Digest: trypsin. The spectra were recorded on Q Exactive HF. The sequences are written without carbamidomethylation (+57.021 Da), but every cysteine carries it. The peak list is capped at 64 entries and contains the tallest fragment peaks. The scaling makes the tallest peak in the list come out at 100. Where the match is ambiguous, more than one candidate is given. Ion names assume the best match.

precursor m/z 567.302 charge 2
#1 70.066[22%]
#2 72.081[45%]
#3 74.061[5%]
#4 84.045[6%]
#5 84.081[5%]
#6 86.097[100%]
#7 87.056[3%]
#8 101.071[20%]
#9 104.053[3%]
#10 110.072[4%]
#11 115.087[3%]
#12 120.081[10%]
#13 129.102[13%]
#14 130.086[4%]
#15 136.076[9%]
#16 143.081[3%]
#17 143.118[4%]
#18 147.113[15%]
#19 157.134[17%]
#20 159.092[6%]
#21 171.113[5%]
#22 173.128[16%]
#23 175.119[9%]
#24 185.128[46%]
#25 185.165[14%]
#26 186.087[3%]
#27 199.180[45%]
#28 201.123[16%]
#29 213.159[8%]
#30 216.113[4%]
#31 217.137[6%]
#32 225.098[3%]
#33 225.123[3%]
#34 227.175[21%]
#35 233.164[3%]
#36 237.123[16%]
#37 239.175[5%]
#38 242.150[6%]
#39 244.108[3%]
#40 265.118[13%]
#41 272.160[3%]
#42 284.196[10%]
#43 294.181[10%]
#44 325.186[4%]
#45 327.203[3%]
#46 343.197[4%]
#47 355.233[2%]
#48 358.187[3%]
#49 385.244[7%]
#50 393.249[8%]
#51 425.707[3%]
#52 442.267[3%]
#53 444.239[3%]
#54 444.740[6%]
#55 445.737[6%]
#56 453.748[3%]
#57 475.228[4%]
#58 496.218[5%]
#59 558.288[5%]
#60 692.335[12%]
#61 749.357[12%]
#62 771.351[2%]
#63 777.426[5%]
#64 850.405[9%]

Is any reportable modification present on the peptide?
No, there is none to report.

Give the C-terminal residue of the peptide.
Arginine, i.e. R.

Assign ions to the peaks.
y1 (175.119) | y6 (692.335) | y7 (749.357) | y8 (850.405) | y8 2+ (425.707) | b2 (185.128) | b3 (284.196) | b4 (385.244) | b5 (442.267) | a2 (157.134) | AV-CO internal (143.118) | AV internal (171.113) | VT-CO internal (173.128) | VT internal (201.123) | AVT internal (272.160) | imm P (70.066) | imm V (72.081) | imm T (74.061) | imm L/I (86.097) | imm F (120.081)

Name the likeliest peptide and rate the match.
{"LAVTGPSAFDR": 0.99}

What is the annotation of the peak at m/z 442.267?
m/z 442.267: b5, the first 5 residues (LAVTG), charge 1+.